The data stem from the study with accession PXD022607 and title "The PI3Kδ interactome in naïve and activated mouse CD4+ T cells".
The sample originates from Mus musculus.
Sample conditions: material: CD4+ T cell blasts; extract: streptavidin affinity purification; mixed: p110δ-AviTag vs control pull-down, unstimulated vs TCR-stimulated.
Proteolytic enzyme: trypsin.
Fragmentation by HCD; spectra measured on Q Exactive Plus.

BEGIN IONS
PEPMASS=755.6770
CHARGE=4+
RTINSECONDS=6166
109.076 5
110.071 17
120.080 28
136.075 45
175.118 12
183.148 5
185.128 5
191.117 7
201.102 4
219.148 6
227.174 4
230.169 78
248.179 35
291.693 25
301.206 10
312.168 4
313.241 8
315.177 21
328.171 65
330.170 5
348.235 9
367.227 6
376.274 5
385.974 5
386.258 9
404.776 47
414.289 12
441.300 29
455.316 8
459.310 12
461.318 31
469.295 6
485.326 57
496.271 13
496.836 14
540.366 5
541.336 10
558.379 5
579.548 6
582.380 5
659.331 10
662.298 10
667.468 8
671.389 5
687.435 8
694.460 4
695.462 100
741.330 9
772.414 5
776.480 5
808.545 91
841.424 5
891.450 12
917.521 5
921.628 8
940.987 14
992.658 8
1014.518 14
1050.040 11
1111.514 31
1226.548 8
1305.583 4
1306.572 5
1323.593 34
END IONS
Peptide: (tmt)-ALAPLLLAFVTK(tmt)PN(deam)GALETC(cam)SFAR, probability 98%
Mods: a TMT 6/10/11-plex tag on the N-terminus, a TMT 6/10/11-plex tag on K12, deamidation on N14 and carbamidomethylation on C20 | Elemental formula: C133[13C]8H229N31[15N]2O37S | Monoisotopic mass: 3018.6982 Da | Precursor error: -6.4 ppm | Cleavages seen: 15 of 23 | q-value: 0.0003 | From protein: Ran GTPase-activating protein 1 (Rangap1, P46061) | Measured neutral mass: 3018.679 Da
Marked peaks: 175.118 -> y1+, 741.330 -> y6+, 1111.514 -> y10+, 1226.548 -> y11+, 1323.593 -> y12+, 662.298 -> y12++, 891.450 -> y14++, 940.987 -> y15++, 1014.518 -> y16++, 1050.040 -> y17++, 301.206 -> b1+, 414.289 -> b2+, 485.326 -> b3+, 582.380 -> b4+, 695.462 -> b5+, 808.545 -> b6+, 921.628 -> b7+, 992.658 -> b8+, 1305.583 -> y12-H2O+, 1306.572 -> y12-NH3+, 667.468 -> a5+, 185.128 -> int. LA, 227.174 -> int. LL, 441.300 -> int. TK(tmt)-H2O, 455.316 -> int. K(tmt)P, 459.310 -> int. TK(tmt), 540.366 -> int. VTK(tmt)-H2O, 558.379 -> int. VTK(tmt), 671.389 -> int. TK(tmt)PN(deam), 120.080 -> immonium F, 230.169 -> cleaved tag